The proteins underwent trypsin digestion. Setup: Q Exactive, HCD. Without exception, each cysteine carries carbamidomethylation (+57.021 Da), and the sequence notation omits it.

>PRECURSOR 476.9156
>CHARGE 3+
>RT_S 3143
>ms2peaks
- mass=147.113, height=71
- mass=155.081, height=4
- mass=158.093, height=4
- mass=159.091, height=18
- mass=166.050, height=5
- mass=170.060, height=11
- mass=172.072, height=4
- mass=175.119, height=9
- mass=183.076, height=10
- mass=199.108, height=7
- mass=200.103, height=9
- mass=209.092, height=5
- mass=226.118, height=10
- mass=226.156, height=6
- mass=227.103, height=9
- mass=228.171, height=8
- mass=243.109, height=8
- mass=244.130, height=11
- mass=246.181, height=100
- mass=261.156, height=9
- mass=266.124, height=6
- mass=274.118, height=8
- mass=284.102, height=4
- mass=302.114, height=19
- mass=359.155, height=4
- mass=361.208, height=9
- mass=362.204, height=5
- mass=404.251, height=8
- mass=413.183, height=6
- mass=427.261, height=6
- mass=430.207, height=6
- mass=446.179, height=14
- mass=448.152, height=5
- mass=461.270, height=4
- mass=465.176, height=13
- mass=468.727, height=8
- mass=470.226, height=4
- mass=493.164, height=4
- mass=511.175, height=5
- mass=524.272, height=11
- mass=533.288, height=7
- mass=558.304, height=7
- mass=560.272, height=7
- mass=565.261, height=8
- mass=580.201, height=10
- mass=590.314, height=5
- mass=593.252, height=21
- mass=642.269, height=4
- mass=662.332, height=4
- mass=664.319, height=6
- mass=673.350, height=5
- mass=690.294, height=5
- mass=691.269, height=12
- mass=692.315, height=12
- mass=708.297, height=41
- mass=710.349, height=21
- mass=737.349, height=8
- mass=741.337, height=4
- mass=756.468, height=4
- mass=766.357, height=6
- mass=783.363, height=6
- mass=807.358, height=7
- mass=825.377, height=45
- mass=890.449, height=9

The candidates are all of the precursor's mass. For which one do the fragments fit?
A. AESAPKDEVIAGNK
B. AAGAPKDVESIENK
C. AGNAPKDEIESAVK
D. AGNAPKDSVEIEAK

AGNAPKDEIESAVK, option C. Count the b and y ions that match: 3 for A, 4 for B, 8 for C and 4 for D.

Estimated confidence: 0.99
Matched peaks:
147.113	y1+ +K
246.181	y2+ +V
404.251	y4+ +SA
533.288	y5+ +E
890.449	y8+ +DEI
558.304	y10++ +PK
243.109	b3+ +AGN
783.363	b8+
228.171	y2-H2O+
470.226	internal-PKDE
Probable second peptide in the scan: RCEFVM[Oxidation]EVTNK, charge 3, m/z 476.89; its peaks: y2+ 261.156, y3+ 362.204, b3+ 446.179, y4+ 461.270, y5+ 590.314, b4+ 593.252, b5+ 692.315, y6+ 737.349